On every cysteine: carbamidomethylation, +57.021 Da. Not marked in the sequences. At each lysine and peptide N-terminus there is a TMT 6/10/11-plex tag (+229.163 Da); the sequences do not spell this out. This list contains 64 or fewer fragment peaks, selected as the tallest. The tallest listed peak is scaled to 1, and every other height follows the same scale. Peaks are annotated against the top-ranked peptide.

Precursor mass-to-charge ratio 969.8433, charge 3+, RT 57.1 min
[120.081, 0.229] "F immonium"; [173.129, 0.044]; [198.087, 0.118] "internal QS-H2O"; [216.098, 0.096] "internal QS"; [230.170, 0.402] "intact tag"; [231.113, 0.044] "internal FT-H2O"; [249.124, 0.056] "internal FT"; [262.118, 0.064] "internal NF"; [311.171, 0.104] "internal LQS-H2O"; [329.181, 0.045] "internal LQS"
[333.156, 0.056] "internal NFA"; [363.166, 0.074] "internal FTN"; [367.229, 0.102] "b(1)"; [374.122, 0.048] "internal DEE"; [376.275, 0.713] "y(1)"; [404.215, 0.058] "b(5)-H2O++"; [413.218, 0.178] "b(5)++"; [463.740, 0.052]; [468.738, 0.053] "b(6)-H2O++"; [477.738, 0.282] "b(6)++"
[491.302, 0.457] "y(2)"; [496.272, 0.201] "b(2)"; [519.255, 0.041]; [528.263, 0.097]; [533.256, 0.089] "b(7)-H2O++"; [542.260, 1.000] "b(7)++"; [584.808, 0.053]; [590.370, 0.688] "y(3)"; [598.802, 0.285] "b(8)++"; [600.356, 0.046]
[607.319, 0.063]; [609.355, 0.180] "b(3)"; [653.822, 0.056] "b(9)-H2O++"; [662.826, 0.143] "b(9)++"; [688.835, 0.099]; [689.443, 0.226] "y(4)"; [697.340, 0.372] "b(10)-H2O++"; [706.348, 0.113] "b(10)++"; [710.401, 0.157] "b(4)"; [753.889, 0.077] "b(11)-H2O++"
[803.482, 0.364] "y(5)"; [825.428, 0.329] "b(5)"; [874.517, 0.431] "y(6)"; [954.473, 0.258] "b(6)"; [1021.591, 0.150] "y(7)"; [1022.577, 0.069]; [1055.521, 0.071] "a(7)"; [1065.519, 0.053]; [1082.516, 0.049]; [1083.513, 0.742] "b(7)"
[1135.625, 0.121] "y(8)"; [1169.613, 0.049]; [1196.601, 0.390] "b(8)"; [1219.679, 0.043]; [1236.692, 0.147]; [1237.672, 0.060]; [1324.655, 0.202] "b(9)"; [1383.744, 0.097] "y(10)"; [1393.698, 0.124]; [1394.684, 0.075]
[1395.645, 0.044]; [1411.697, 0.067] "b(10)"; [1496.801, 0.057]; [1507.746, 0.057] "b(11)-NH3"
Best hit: HELTDEELQSLFTNFANVVDK
Match confidence: secure
Mods: only the fixed ones
Formula: C124[13C]8H205N29[15N]2O42
Calculated monoisotopic mass: 2906.5067 Da
Protein match: Afamin (AFM, P43652)
Residues: 559-579
Organism: Homo sapiens
Residues the ladder does not order: F12-T13

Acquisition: Sample species: Homo sapiens. Sample conditions: material: vitreous humor. Proteins were subjected to digestion with trypsin. Acquisition: HCD on Orbitrap Exploris 480.